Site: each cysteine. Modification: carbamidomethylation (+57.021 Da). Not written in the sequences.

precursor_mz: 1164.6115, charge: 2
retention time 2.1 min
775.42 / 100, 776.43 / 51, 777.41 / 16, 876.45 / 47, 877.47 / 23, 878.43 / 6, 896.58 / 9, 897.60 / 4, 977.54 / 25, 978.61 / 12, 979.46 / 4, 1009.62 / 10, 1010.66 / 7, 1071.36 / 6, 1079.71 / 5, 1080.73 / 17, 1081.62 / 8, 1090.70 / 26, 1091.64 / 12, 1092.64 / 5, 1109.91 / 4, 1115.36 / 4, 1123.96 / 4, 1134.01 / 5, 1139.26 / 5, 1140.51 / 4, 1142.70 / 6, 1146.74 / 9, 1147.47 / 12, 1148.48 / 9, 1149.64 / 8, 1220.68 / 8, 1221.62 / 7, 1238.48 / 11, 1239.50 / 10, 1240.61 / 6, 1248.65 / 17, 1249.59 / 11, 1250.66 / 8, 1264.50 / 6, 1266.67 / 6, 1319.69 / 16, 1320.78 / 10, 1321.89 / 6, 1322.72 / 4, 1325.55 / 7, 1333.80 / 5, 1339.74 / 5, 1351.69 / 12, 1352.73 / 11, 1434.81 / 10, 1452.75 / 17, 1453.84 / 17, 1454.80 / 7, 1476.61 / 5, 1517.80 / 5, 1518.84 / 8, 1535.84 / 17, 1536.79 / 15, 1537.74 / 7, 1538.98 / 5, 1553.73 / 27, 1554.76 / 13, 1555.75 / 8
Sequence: GIPALEEWLASALTTPFEVQR, 90%
Matched intensity: 69%
Bond coverage: 8 of 20
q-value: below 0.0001
Measured neutral mass: 2327.208 Da
Order taken from the database: G1-I2, P3-W8, S11-A12, P16-R21
Peak annotations:
y6	775.42
y7	876.45
y8	977.54
y9	1090.70
y11	1248.65
y12	1319.69
y19²⁺	1079.71
b8	896.58
b9	1009.62
b13	1351.69
b14	1452.75
b15	1553.73
b12-H2O	1220.68
b13-H2O	1333.80
b14-H2O	1434.81
b15-H2O	1535.84
y6 isotope	776.43
y7 isotope	877.47
b8 isotope	897.60
y8 isotope	978.61
b9 isotope	1010.66
y9 isotope	1091.64
b12-H2O isotope	1221.62
y11 isotope	1249.59
y12 isotope	1320.78
b13 isotope	1352.73
b14 isotope	1453.84
b15-H2O isotope	1536.79
b15 isotope	1554.76

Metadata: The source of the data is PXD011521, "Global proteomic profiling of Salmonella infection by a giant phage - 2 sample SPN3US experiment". Enzymatic digestion was performed using trypsin. For these measurements the instrument was LTQ Orbitrap Velos. MS2 resolution: low (0.5 m/z tolerance).